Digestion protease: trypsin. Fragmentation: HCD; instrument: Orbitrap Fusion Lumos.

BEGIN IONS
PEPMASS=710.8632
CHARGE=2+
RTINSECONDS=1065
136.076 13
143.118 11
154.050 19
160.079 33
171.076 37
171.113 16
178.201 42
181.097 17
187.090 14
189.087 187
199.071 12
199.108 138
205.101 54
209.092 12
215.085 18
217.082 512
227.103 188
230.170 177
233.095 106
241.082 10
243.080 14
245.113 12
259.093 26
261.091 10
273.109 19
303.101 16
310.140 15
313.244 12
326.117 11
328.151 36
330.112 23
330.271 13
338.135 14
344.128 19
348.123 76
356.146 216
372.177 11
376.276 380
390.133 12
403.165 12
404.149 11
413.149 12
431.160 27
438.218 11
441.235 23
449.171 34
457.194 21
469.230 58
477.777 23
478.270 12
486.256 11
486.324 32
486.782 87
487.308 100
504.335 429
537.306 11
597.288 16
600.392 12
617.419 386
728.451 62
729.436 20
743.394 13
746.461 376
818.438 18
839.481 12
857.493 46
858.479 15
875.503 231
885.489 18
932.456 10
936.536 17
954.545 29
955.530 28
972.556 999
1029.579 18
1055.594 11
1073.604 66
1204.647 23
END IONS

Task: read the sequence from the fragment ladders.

The uncharged mass of the precursor at m/z 710.8632 (2+) is 1419.712 Da.

From the C-terminus, the y series, with water plus one proton (19.018) as its origin:
y1 376.276: +357.258 = K(+229.16)
y2 504.335: +128.059 = Q
y3 617.419: +113.084 = L/I
y4 746.461: +129.042 = E
y5 875.503: +129.042 = E
y6 972.556: +97.053 = P
y7 1073.604: +101.048 = T
y8 1204.647: +131.043 = M
Delta (MH+ - last y): 216.07 = maybe D + T, or E + S; order not shown

Reading from the N-terminal end, the b series starts at a proton (1.007):
b2 217.082: +216.075 = maybe D + T, or E + S; order not shown
b3 348.123: +131.041 = M
b4 449.171: +101.048 = T

These steps get as far as [216.075 Da]MTPEELQK(+229.16), leaving the gaps open. Read L as L or I.

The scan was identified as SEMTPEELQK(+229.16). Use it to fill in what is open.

216.075 = SE (calculated 216.075)
Calculated mass 1419.712 Da; observed 1419.712 Da.

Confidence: almost certain
Peak identities: 376.276 y1; 504.335 y2; 617.419 y3; 746.461 y4; 875.503 y5; 972.556 y6; 486.782 y6++; 1073.604 y7; 537.306 y7++; 1204.647 y8; 217.082 b2; 348.123 b3; 449.171 b4; 486.324 y2-H2O; 487.308 y2-NH3; 600.392 y3-NH3; 728.451 y4-H2O; 729.436 y4-NH3; 857.493 y5-H2O; 858.479 y5-NH3; 954.545 y6-H2O; 955.530 y6-NH3; 477.777 y6-H2O++; 478.270 y6-NH3++; 1055.594 y7-H2O; 199.071 b2-H2O; 330.112 b3-H2O; 431.160 b4-H2O; 189.087 a2; 171.113 TP-CO internal; 181.097 TP-H2O internal; 199.108 TP internal; 205.101 MT-CO internal; 209.092 PE-H2O internal; 215.085 MT-H2O internal; 227.103 PE internal; 233.095 MT internal; 241.082 EE-H2O internal; 243.080 EM-H2O internal; 259.093 EE internal; 261.091 EM internal; 310.140 TPE-H2O internal; 328.151 TPE internal; 338.135 PEE-H2O internal; 356.146 PEE internal; 372.177 EEL internal; 457.194 TPEE internal; 469.230 PEEL internal; 597.288 PEELQ internal; 230.170 whole tag